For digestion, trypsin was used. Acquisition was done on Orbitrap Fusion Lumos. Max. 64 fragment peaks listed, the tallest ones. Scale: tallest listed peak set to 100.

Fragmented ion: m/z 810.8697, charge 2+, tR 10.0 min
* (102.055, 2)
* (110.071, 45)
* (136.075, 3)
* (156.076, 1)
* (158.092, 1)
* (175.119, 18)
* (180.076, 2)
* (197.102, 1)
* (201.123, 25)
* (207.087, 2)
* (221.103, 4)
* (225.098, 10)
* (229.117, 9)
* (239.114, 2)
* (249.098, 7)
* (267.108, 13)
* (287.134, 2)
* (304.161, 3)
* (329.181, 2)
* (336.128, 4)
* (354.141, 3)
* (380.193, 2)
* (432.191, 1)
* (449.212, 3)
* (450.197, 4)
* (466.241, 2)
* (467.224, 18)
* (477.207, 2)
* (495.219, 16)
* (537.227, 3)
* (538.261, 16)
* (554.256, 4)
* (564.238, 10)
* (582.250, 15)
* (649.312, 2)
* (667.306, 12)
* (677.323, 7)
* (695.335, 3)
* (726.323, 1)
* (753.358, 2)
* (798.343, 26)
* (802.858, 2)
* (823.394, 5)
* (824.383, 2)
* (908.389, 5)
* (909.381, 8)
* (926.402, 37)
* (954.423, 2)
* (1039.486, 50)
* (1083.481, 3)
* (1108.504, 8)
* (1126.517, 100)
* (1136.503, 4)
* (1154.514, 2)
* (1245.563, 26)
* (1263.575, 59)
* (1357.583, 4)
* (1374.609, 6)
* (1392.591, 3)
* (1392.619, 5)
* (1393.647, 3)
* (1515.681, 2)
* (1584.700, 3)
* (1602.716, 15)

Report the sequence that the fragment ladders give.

The neutral mass of the precursor (m/z 810.8697, 2+) is 1619.725 Da.

y ladder, starting at 19.018 for water plus a proton, read from the C-terminus:
y1 175.119: +156.101 = R
y2 304.161: +129.042 = E
y3 467.224: +163.063 = Y
y4 538.261: +71.037 = A
y5 667.306: +129.045 = E
y6 798.343: +131.037 = M
y7 926.402: +128.059 = Q
y8 1039.486: +113.084 = L/I
y9 1126.517: +87.031 = S
y10 1263.575: +137.058 = H
y11 1392.619: +129.044 = E
Taking the last y ion from MH+ leaves 228.11 = a gap that fits D + L/I, or E + V, or M + P (order open)

b ladder as read from the N-terminus, with a proton (1.007) as the base:
b2 229.117: +228.110 = a gap that fits D + L/I, or E + V, or M + P (order open)
b4 495.219: +266.102 = a gap that fits E + H (order open)
b5 582.250: +87.031 = S
b6 695.335: +113.085 = L/I
b7 823.394: +128.059 = Q
b9 1083.481: +260.087 = a gap that fits E + M (order open)
b10 1154.514: +71.033 = A
Step from the last b ion to MH+ less water: 448.21 = an unread stretch

These steps get as far as [gap 228.110]EHSLQMEAYER, leaving the gaps open. Mass does not tell L from I, so L stands for either.

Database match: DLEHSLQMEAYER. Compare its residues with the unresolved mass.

228.110 = DL (calculated 228.111)
Peptide mass: 1619.725 Da (calculated).

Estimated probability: 99%
Matched peaks: 102.055 (imm. E), 110.071 (imm. H), 136.075 (imm. Y), 158.092 (y1-17), 175.119 (y1), 197.102 (HS-28 internal), 201.123 (a2), 207.087 (HS-18 internal), 225.098 (HS internal), 229.117 (b2), 239.114 (EH-28 internal), 249.098 (EH-18 internal), 267.108 (EH internal), 287.134 (y2-17), 304.161 (y2), 329.181 (SLQ internal), 336.128 (EHS-18 internal), 354.141 (EHS internal), 380.193 (LEH internal), 449.212 (y3-18), 450.197 (y3-17), 466.241 (HSLQ internal), 467.224 (y3), 477.207 (b4-18), 495.219 (b4), 538.261 (y4), 554.256 (a5), 564.238 (b5-18), 582.250 (b5), 667.306 (y5), 677.323 (b6-18), 695.335 (b6), 753.358 (y12^2), 798.343 (y6), 823.394 (b7), 908.389 (y7-18), 909.381 (y7-17), 926.402 (y7), 1039.486 (y8), 1083.481 (b9), 1108.504 (y9-18), 1126.517 (y9), 1136.503 (b10-18), 1154.514 (b10), 1245.563 (y10-18), 1263.575 (y10), 1374.609 (y11-18), 1392.619 (y11)